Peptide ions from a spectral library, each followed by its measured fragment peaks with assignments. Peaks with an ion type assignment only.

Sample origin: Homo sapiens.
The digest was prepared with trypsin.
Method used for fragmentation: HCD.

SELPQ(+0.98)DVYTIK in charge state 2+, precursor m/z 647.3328
129.102:5 <y1-H2O> / 130.086:4 <y1-NH3> / 136.076:15 <Y immonium>
147.113:10 <y1> / 189.087:29 <a2> / 199.108:4 <internal-PQ(+0.98)-CO>
217.082:89 <b2> / 227.101:4 <internal-PQ(+0.98)> / 260.197:4 <y2>
330.166:10 <b3> / 342.128:13 <internal-PQ(+0.98)D> / 441.195:10 <internal-PQ(+0.98)DV>
482.752:80 <y8^2+> / 524.309:10 <y4> / 539.294:14 <y9^2+>
705.307:4 <internal-PQ(+0.98)DVYT> / 738.395:14 <y6> / 867.441:14 <y7>
964.498:100 <y8> / 1077.580:13 <y9>
Probability correct: 0.99